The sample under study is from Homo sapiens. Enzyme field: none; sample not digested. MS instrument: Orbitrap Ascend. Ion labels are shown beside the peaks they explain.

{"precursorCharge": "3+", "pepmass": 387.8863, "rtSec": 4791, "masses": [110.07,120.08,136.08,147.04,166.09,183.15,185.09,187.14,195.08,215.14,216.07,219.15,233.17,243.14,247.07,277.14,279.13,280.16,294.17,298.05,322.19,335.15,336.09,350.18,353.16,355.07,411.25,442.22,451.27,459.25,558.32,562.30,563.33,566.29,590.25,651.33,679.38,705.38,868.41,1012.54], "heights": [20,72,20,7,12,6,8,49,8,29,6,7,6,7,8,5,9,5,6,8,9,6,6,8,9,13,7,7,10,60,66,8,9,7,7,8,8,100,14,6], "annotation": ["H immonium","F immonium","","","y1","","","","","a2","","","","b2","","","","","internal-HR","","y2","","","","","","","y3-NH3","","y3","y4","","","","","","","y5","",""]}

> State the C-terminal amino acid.
Phenylalanine, F.

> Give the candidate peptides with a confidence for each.
  LETLFVHRF, secure, 99%

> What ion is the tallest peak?
m/z 705.38 is identified as y5, representing the last 5 residues (FVHRF), charge 1+.

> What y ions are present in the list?
y1, y2, y3, y4 and y5.

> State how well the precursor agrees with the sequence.
Error +2.4 ppm vs. calculated m/z 387.8854.